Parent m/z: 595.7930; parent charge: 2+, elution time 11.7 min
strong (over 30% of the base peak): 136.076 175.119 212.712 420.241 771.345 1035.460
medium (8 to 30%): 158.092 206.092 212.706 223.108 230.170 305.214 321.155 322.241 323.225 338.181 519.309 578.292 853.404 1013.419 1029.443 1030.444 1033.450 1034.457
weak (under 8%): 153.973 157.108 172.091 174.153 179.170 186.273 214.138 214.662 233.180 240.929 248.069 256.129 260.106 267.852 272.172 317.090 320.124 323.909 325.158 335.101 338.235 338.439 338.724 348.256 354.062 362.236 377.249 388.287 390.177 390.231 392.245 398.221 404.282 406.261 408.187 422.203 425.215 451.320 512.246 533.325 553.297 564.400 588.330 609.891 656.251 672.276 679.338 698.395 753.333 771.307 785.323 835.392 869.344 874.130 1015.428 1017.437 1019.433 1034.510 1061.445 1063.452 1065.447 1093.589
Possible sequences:
1) (+304.21)-DVC(+57.02)SSYR [0.99]
Mods: a TMTpro tag on the N-terminus and carbamidomethylation on C3
Molecular formula: C43[13C]7H80N12[15N]2O17S
Calculated mass: 1189.5722 Da
Mass error: -0.6 ppm
Cleavages seen: 6 of 6
Precursor neutral mass: 1189.571 Da
Order not fixed by the main ion series: none
Identified fragments:
m/z 771.345: y_6
m/z 175.119: y_1
m/z 420.241: b_1
m/z 136.076: immonium Y
m/z 158.092: y_1-NH3
m/z 305.214: cleaved tag
m/z 321.155: y_2-NH3
m/z 519.309: b_2
m/z 338.181: y_2
m/z 853.404: b_5
m/z 753.333: y_6-H2O
m/z 425.215: y_3
m/z 679.338: b_3
m/z 408.187: y_3-NH3
m/z 317.090: internal-C(+57.02)SS-H2O
m/z 672.276: y_5
m/z 335.101: internal-C(+57.02)SS
m/z 835.392: b_5-H2O
m/z 157.108: y_1-H2O
m/z 512.246: y_4
m/z 392.245: a_1

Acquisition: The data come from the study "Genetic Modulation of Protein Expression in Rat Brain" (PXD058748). Biological source: Rattus norvegicus. Conditions of this sample: material: whole brain. The digesting enzyme was trypsin. Tandem mass spectra were obtained on Orbitrap Fusion by means of HCD fragmentation.